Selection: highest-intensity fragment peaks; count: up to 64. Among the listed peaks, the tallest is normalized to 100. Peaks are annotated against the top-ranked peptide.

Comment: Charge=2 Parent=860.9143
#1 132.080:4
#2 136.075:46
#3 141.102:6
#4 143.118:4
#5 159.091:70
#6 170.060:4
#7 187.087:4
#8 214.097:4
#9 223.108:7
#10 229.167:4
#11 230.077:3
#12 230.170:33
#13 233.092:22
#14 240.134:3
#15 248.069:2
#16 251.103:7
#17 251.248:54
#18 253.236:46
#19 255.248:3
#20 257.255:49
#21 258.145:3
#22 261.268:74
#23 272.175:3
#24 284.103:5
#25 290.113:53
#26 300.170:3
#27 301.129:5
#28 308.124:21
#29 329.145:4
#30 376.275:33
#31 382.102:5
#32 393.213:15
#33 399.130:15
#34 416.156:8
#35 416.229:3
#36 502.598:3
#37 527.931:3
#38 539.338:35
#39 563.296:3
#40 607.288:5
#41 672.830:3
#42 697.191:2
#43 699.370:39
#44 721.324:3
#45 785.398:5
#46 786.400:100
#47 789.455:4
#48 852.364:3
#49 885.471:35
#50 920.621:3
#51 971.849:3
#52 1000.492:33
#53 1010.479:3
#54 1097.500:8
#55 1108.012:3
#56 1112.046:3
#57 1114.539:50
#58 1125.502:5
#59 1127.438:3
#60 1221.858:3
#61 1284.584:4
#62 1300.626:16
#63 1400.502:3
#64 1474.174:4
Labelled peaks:
- 376.275: y1 +K(tmt)
- 539.338: y2 +Y
- 699.370: y3 +C(cam)
- 786.400: y4 +S
- 885.471: y5 +V
- 1000.492: y6 +D
- 1114.539: y7 +N
- 1300.626: y8 +W
- 251.103: b2 +YS
- 308.124: b3 +G
- 607.288: b5 +LW
- 721.324: b6 +N
- 233.092: b2-H2O
- 290.113: b3-H2O
- 223.108: a2
- 230.077: ND internal
- 240.134: SGL-H2O internal
- 248.069: SC(cam) internal
- 258.145: SGL internal
- 272.175: LW-CO internal
- 300.170: LW internal
- 301.129: WN internal
- 329.145: NDV internal
- 416.156: WND internal
- 136.075: Y immonium
- 159.091: W immonium
- 230.170: whole tag
Sequence: YSGLWNDVSC(cam)YK(tmt)
How sure: 0.99
Mods: carbamidomethylation on C10 and a TMT 6/10/11-plex tag on K12
Calculated monoisotopic mass: 1719.8129 Da
Error: +0.6 ppm
Backbone bonds with an ion: 10 of 11
Residues the ladder does not order: Y1-S2

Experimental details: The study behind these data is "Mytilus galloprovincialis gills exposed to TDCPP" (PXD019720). Derived from Mytilus galloprovincialis. Experimental condition: run type: fraction series; material: gills; mixed conditions: control, solvent control (acetone) and TDCPP 10 µg/L at 7 and 28 days; extract: high pH reversed-phase peptide fraction; fraction: fraction 4. Enzymatic digestion was performed using trypsin. Spectra from LTQ Orbitrap Elite.